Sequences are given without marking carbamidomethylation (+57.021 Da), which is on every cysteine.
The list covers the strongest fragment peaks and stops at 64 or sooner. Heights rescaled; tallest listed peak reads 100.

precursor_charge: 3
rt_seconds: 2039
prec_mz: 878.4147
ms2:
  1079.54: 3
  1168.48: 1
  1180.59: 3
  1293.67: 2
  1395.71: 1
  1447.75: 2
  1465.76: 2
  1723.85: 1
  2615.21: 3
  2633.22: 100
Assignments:
ion	m/z
y11	1168.48
b10	1079.54
b11 +T	1180.59
b12 +I	1293.67
b14 +TA	1465.76
b17 +GSN	1723.85
b14-18	1447.75
parent	2633.22
Interpretation: DLGTGKEQHITITAGSNMSDSDIDK, about even

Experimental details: enzyme=trypsin.